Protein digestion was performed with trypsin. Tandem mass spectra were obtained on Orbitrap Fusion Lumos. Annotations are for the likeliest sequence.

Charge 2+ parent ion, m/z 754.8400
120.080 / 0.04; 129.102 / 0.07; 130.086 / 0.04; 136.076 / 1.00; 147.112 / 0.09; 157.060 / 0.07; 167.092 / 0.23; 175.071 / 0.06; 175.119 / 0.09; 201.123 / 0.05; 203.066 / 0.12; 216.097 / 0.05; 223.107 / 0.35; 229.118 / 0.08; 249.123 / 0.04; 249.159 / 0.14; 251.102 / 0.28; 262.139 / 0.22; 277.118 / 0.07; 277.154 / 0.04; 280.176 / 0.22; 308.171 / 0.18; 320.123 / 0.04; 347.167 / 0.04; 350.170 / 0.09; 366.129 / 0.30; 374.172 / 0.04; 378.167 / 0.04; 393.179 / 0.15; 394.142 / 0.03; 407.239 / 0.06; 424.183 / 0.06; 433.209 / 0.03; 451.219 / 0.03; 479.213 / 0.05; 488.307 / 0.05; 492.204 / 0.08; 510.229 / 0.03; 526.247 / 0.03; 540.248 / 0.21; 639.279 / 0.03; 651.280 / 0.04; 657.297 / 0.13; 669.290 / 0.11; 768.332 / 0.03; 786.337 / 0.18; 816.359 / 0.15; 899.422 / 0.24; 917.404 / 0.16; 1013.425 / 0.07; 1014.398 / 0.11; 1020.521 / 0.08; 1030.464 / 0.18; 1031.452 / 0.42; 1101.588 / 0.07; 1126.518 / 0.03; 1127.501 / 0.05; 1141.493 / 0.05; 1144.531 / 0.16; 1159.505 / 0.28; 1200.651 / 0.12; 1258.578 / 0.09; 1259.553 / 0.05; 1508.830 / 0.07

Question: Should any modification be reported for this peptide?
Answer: No, none to report.

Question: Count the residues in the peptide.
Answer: 12 residues.

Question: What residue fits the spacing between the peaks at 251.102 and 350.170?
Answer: Gap 99.068: valine (V), residue mass 99.068.

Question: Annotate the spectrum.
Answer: y1 +R (175.119) | y3 +GD (347.167) | y4 +Y (510.229) | y5 +F (657.297) | y6 +E (786.337) | y7 +L (899.422) | y8 +M (1030.464) | y9 +E (1159.505) | y10 +V (1258.578) | b2 +SY (251.102) | b3 +V (350.170) | b4 +E (479.213) | y6-H2O (768.332) | y9-H2O (1141.493) | a2 (223.107) | a4 (451.219) | VE-CO internal (201.123) | VE internal (229.118) | EF-CO internal (249.123) | EF internal (277.118) | EML internal (374.172) | imm. F (120.080) | imm. Y (136.076)

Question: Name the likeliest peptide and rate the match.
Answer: SYVEMLEFYGDR
Confidence: confident

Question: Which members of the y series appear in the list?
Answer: y1, y3, y4, y5, y6, y7, y8, y9 and y10.

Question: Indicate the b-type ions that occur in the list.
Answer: b2, b3 and b4.

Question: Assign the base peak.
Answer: Peak at m/z 136.076, assigned imm. Y: the immonium ion of tyrosine.